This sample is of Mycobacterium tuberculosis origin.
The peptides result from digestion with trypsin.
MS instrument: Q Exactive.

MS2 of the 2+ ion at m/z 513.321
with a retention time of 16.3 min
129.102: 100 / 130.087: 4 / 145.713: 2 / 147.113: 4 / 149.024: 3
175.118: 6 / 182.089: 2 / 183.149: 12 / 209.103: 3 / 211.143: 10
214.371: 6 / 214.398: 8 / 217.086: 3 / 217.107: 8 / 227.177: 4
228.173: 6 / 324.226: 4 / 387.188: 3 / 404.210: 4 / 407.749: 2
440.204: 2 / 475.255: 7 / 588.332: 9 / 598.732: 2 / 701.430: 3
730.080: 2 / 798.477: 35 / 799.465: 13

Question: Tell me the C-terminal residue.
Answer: Lysine, K.

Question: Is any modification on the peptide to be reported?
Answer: None.

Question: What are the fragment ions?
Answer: 147.113 (y1); 404.210 (y3); 475.255 (y4); 588.332 (y5); 701.430 (y6); 798.477 (y7); 228.173 (b2); 129.102 (y1-H2O); 130.087 (y1-NH3); 387.188 (y3-NH3); 211.143 (b2-NH3)

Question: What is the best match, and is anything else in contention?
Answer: VKPLLAQEK (0.99)

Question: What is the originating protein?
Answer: Uncharacterized protein Rv2219 (Rv2219, P9WLI1), residues 157 to 165.

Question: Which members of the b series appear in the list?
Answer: b2.

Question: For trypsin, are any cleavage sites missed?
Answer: No.

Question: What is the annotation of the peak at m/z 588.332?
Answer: Assignment for m/z 588.332: y5, i.e. the last 5 residues (LAQEK), charge 1+.